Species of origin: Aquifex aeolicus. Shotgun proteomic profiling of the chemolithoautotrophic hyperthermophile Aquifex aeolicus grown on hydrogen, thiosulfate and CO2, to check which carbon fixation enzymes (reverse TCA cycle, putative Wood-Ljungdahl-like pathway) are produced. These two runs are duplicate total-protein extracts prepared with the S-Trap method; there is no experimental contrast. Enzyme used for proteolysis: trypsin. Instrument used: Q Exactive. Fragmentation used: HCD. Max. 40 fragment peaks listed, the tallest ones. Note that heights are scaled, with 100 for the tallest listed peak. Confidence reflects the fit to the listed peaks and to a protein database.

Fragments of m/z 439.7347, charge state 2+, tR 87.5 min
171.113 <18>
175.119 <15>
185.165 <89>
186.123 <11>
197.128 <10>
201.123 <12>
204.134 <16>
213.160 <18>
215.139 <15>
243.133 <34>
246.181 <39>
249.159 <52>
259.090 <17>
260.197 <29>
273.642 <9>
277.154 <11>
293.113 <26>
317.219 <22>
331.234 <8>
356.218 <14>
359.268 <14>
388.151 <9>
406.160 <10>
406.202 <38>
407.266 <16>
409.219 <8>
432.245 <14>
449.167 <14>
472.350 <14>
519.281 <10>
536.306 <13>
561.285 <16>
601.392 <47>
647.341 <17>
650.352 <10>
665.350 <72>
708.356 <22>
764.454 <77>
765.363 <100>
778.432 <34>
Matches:
1. IGFEDLGK (0.95)
Mass error: +0.4 ppm | Bonds covered: 5 of 7 | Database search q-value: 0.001 | Measured neutral mass: 877.455 Da | Peptide ends: one end was not made by the enzyme | Residues whose order the peaks leave open: I1-G2, G7-K8
Peak assignments:
* 708.356 = y6
* 317.219 = y3
* 171.113 = b2
* 204.134 = y2
* 561.285 = y5
* 432.245 = y4
* 449.167 = int(GFED)
* 186.123 = y2-H2O